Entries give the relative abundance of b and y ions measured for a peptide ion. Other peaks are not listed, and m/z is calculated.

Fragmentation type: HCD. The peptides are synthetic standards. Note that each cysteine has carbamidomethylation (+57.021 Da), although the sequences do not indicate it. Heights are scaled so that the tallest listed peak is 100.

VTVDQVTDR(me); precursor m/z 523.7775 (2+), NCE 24
189.135 6 y(1)
201.123 66 b(2)
300.192 2 b(3)
304.162 5 y(2)
316.672 6 y(5)^2
374.185 3 y(6)^2
405.209 35 y(3)
415.219 14 b(4)
423.719 33 y(7)^2
474.243 26 y(8)^2
504.278 33 y(4)
543.277 8 b(5)
632.336 29 y(5)
642.346 5 b(6)
747.363 97 y(6)
846.432 100 y(7)
947.479 22 y(8)

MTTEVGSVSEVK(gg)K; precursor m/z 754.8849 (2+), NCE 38
147.113 9 y(1)
233.095 25 b(2)
334.143 6 b(3)
389.251 100 y(2)
463.186 14 b(4)
488.319 38 y(3)
617.362 10 y(4)
704.394 45 y(5)
803.462 16 y(6)
890.494 20 y(7)
947.516 79 y(8)
1046.584 27 y(9)
1175.627 7 y(10)
1276.674 6 y(11)

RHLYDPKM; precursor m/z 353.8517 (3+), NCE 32
147.587 14 b(2)^2
150.058 22 y(1)
204.129 7 b(3)^2
278.153 27 y(2)
285.661 4 b(4)^2
294.167 100 b(2)
343.174 37 b(5)^2
375.206 41 y(3)
407.251 67 b(3)
490.233 1 y(4)
570.315 13 b(4)
685.342 47 b(5)

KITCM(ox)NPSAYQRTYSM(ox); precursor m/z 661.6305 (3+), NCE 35
166.053 100 y(1)
242.186 9 b(2)
253.085 43 y(2)
343.234 11 b(3)
382.675 9 b(6)^2
416.149 3 y(3)
431.202 3 b(7)^2
482.713 3 y(7)^2
503.265 11 b(4)
650.300 13 b(5)
673.297 16 y(5)
733.848 6 b(12)^2
764.343 55 b(6)
784.371 10 b(13)^2
801.356 29 y(6)
948.428 3 b(8)
964.419 33 y(7)
1019.465 10 b(9)
1035.456 30 y(8)
1122.488 7 y(9)

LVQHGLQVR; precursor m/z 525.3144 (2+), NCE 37
175.119 19 y(1)
213.160 13 b(2)
274.187 6 y(2)
341.218 6 b(3)
355.209 51 y(6)^2
402.246 9 y(3)
419.238 3 y(7)^2
468.772 7 y(8)^2
478.277 2 b(4)
515.330 11 y(4)
535.299 5 b(5)
572.352 100 y(5)
709.410 73 y(6)
776.441 2 b(7)
837.469 43 y(7)
936.537 4 y(8)

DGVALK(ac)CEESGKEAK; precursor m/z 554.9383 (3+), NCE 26
147.113 1 y(1)
173.056 3 b(2)
218.150 3 y(2)
272.124 11 b(3)
343.161 4 b(4)
519.232 6 y(9)^2
604.285 29 y(10)^2
619.341 2 y(6)
660.827 30 y(11)^2
696.345 100 y(12)^2
745.880 6 y(13)^2
748.384 1 y(7)
877.426 2 y(8)
1037.457 6 y(9)
1207.562 1 y(10)

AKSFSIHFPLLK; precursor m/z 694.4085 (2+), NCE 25
147.113 34 y(1)
200.139 61 b(2)
260.197 24 y(2)
287.171 17 b(3)
373.281 4 y(3)
434.240 14 b(4)
470.334 67 y(4)
477.792 4 y(8)^2
508.272 7 b(9)^2
521.272 8 b(5)
551.326 9 y(9)^2
564.814 29 b(10)^2
594.842 100 y(10)^2
617.402 45 y(5)
621.356 46 b(11)^2
634.356 18 b(6)
658.890 19 y(11)^2
754.461 55 y(6)
771.415 30 b(7)
867.545 18 y(7)
918.483 45 b(8)
954.577 44 y(8)
1015.536 8 b(9)
1101.646 36 y(9)
1128.620 25 b(10)
1188.678 95 y(10)
1241.704 34 b(11)

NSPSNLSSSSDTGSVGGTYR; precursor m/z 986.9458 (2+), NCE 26
175.119 3 y(1)
202.082 4 b(2)
299.135 6 b(3)
338.182 2 y(2)
386.167 2 b(4)
439.230 1 y(3)
496.251 4 y(4)
500.210 2 b(5)
553.273 18 y(5)
613.294 12 b(6)
652.341 5 y(6)
700.326 4 b(7)
739.373 4 y(7)
787.358 1 b(8)
794.366 2 y(16)^2
796.395 6 y(8)
886.408 100 y(18)^2
897.442 8 y(9)
929.924 9 y(19)^2
1012.469 7 y(10)
1076.449 1 b(11)
1099.501 11 y(11)
1186.533 13 y(12)
1273.566 23 y(13)
1360.598 42 y(14)
1420.619 1 b(15)
1473.682 9 y(15)
1587.724 4 y(16)
1674.757 3 y(17)
1771.809 3 y(18)

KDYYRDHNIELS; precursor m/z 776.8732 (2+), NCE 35
106.050 5 y(1)
110.071 8 imm H
219.134 8 y(2)
244.129 10 b(2)
348.177 1 y(3)
407.193 4 b(3)
489.725 17 b(7)^2
546.747 100 b(8)^2
603.289 35 b(9)^2
667.810 42 b(10)^2
712.362 1 y(6)
724.352 8 b(11)^2
726.357 3 b(5)
841.384 9 b(6)
978.443 6 b(7)
983.490 1 y(8)
1092.486 8 b(8)
1146.554 1 y(9)
1205.570 1 b(9)
1309.617 1 y(10)

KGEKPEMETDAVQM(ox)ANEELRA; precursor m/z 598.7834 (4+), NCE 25
246.156 12 y(2)
315.166 4 b(3)
359.240 14 y(3)
366.188 4 y(6)^2
401.706 2 y(7)^2
439.211 7 b(12)^3
443.261 4 b(4)
475.224 7 y(8)^2
481.898 4 b(13)^3
488.283 18 y(4)
515.747 4 b(9)^2
530.909 34 b(14)^3
539.253 7 y(9)^2
573.261 29 b(10)^2
608.779 100 b(11)^2
617.325 23 y(5)
658.314 48 b(12)^2
722.343 29 b(13)^2
731.368 46 y(6)
795.861 8 b(14)^2
796.865 10 y(14)^2
802.405 39 y(7)
949.441 17 y(8)
1077.499 4 y(9)

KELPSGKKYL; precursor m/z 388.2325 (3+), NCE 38
132.102 45 y(1)
212.134 5 y(3)^2
258.145 30 b(2)
295.165 30 y(2)
304.692 5 y(5)^2
348.208 10 y(6)^2
371.229 100 b(3)
396.734 70 y(7)^2
423.260 85 y(3)
551.355 20 y(4)
608.377 25 y(5)
695.409 65 y(6)
740.430 5 b(7)
792.461 45 y(7)

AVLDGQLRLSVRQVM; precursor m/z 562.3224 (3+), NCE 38
150.058 3 y(1)
171.113 19 b(2)
249.127 2 y(2)
284.197 2 b(3)
494.790 3 y(8)^2
533.286 1 y(4)
551.332 2 y(9)^2
615.361 2 y(10)^2
632.355 1 y(5)
643.872 73 y(11)^2
701.385 46 y(12)^2
718.920 2 b(13)^2
719.387 5 y(6)
757.927 100 y(13)^2
807.461 3 y(14)^2
832.471 5 y(7)

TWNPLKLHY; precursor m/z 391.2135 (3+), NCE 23
182.081 13 y(1)
280.663 1 y(4)^2
288.134 17 b(2)
319.140 7 y(2)
385.732 31 y(6)^2
402.177 6 b(3)
432.224 9 y(3)
442.753 81 y(7)^2
495.780 6 b(8)^2
499.230 5 b(4)
535.793 100 y(8)^2
560.319 21 y(4)
673.403 4 y(5)
770.456 41 y(6)
853.493 1 b(7)
884.499 3 y(7)

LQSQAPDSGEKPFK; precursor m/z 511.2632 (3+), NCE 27
147.113 6 y(1)
242.150 39 b(2)
294.181 1 y(2)
329.182 4 b(3)
353.200 2 y(6)^2
391.234 9 y(3)
396.716 18 y(7)^2
454.230 2 y(8)^2
457.241 1 b(4)
502.756 51 y(9)^2
519.329 5 y(4)
528.278 5 b(5)
538.275 34 y(10)^2
602.304 8 y(11)^2
619.804 4 b(12)^2
645.820 100 y(12)^2
693.338 2 b(13)^2
705.393 5 y(6)
709.849 10 y(13)^2
740.357 1 b(7)
792.425 10 y(7)
907.452 6 y(8)
1004.505 46 y(9)
1075.542 14 y(10)